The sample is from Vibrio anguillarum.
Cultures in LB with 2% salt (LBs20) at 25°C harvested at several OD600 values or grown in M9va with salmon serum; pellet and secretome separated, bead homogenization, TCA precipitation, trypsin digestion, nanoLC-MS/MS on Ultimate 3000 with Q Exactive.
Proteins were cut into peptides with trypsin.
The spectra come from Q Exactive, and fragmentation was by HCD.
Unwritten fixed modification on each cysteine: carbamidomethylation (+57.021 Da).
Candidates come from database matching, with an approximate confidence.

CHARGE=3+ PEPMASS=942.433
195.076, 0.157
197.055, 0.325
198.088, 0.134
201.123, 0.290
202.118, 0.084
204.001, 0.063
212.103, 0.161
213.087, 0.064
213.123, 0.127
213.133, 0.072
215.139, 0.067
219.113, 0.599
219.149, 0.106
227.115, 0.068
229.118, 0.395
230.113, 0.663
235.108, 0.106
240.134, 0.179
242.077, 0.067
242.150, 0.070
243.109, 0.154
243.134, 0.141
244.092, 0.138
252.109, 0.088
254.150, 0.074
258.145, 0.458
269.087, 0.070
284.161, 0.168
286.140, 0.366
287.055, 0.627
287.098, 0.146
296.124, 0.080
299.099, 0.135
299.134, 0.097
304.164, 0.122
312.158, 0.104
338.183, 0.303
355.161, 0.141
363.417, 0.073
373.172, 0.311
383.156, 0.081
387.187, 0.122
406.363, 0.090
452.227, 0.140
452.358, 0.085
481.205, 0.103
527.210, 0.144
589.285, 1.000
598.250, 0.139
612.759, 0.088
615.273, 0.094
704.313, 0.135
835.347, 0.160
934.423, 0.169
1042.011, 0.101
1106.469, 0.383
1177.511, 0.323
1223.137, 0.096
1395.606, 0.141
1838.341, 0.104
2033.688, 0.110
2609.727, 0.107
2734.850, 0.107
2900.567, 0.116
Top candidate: SGLDGNATQTSIEGVFAAGDVMDHNYR (probable)
Mods: none
Calculated mass: 2824.2722 Da
Bond coverage: 12 of 26
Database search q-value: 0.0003
Organism: Vibrio anguillarum
Fragment assignments: 338.183 [y2 +YR], 452.227 [y3 +N], 589.285 [y4 +H], 704.313 [y5 +D], 835.347 [y6 +M], 934.423 [y7 +V], 1106.469 [y9 +GD], 1177.511 [y10 +A], 1395.606 [y12 +FA], 258.145 [b3 +SGL], 373.172 [b4 +D], 615.273 [b7 +GNA], 240.134 [b3-H2O], 355.161 [b4-H2O], 527.210 [b6-NH3], 598.250 [b7-NH3], 243.109 [internal GNA], 244.092 [internal AGD], 286.140 [internal GLD], 287.098 [internal DGN], 304.164 [internal GVF], 387.187 [internal SIEG]